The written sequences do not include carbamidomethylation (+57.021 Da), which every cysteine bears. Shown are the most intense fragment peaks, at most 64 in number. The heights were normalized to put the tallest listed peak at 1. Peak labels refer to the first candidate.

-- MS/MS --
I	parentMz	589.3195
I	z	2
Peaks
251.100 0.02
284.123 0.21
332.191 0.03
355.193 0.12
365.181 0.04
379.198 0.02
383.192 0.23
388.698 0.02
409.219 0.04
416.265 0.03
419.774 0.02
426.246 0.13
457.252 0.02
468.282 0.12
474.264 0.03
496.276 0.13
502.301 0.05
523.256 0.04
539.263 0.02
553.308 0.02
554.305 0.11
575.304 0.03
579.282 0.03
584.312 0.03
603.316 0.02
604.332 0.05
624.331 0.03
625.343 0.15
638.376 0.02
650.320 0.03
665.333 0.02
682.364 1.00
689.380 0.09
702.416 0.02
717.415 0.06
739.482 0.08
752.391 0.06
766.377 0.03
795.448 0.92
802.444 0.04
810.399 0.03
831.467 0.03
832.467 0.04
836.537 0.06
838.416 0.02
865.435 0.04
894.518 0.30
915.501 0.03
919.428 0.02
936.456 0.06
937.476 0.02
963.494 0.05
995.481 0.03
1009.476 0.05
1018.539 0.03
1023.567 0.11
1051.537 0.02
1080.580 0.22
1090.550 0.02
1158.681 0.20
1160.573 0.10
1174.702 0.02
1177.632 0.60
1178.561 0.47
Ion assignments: {"426.246": "y4", "554.305": "y5 +Q", "625.343": "y6 +A", "682.364": "y7 +G", "795.448": "y8 +L", "894.518": "y9 +V", "1023.567": "y10 +E", "1080.580": "y11 +G", "284.123": "b3 +PGE", "383.192": "b4 +V", "496.276": "b5 +L", "624.331": "b7 +GA", "752.391": "b8 +Q", "409.219": "y4-NH3", "665.333": "y7-NH3", "365.181": "b4-H2O", "468.282": "a5", "1177.632": "prec"}
Ranking:
1. PGEVLGAQPGPR: 99%
PTMs: none
Elemental formula: C51H84N16O16
Calculated monoisotopic mass: 1176.6251 Da
Mass error: -0.6 ppm
Bond coverage: 8 of 11
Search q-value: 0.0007
Protein: Collagen alpha-2(IV) chain (COL4A2, P08572)
Organism: Homo sapiens
Neutral mass: 1176.624 Da
Peptide ends: one end was not made by the enzyme

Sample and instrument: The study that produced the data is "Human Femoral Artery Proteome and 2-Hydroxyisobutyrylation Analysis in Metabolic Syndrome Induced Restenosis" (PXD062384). The material is from Homo sapiens. The proteins were cleaved with trypsin. Run on timsTOF Pro. Processing: isotope clusters collapsed and converted to charge 1; other peaks left as measured.